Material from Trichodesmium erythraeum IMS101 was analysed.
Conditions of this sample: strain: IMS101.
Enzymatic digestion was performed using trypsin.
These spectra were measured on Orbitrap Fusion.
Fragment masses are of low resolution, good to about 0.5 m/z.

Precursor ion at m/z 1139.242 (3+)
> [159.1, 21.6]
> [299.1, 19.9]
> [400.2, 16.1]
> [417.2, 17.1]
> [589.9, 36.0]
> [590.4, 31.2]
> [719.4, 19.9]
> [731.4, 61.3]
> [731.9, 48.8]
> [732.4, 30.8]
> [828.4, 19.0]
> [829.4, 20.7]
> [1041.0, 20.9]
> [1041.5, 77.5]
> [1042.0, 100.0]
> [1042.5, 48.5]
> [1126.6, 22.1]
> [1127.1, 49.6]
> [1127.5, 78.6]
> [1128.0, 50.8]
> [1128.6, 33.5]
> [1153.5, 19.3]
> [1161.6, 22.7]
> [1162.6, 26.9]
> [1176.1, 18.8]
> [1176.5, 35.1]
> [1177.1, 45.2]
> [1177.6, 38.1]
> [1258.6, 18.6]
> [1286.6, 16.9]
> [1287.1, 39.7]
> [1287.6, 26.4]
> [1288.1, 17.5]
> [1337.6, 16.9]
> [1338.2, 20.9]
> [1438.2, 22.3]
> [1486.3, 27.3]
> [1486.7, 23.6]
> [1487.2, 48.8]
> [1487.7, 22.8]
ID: GSNWPSNTGYVGNPGGFFN(+0.98)GLLPPRPSVIGVTR
Certainty: long shot
Measured neutral mass: 3414.704 Da
Labelled peaks:
* 159.1 = imm. W
* 417.2 = a4
* 589.9 = y11^2+
* 731.4 = y7
* 828.4 = y8
* 1042.0 = y20^2+
* 1127.5 = y22^2+
* 1161.6 = y11-NH3
* 1177.1 = y23^2+
* 1258.6 = y24^2+
* 1287.1 = y25^2+
* 1337.6 = y26^2+
* 1438.2 = y28^2+
* 1486.3 = y29^2+